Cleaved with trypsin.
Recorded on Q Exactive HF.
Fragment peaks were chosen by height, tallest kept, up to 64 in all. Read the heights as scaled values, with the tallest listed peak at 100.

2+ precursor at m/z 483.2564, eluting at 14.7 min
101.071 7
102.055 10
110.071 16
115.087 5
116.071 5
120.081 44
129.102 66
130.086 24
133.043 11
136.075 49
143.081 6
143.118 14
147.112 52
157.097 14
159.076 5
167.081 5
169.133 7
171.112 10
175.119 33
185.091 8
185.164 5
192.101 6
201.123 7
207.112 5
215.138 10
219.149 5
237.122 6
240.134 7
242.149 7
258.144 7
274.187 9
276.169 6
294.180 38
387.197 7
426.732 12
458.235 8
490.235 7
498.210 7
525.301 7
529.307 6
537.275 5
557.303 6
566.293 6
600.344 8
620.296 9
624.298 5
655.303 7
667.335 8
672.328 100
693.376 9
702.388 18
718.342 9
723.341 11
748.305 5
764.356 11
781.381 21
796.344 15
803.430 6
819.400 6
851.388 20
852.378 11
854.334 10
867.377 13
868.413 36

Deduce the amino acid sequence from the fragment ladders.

Precursor neutral mass is 964.498 Da (m/z 483.2564, charge state 2+).

b ladder as read from the N-terminus, with a proton (1.007) as the base:
b(n) 387.197: +386.190 = an unread stretch
b(n) 458.235: +71.038 = A
b(n) 557.303: +99.068 = V
b(n) 672.328: +115.025 = D
b(n) 819.400: +147.072 = F
Difference between MH+ less water and the last b ion: 128.09 = K

These singly charged ions give only part of the sequence: (386.190 Da)AVDFK.

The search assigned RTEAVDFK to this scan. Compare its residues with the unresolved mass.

Gap 386.190 -> RTE (386.191)
The whole peptide comes to 964.498 Da, against 964.498 measured.

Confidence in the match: 0.98
Fragment annotation:
672.328  b6
129.102  y1-H2O
147.112  y1
120.081  immonium F
294.180  y2
130.086  y1-NH3
102.055  immonium E
458.235  b4
655.303  b6-NH3
387.197  b3
276.169  y2-H2O
529.307  a5
819.400  b7
557.303  b5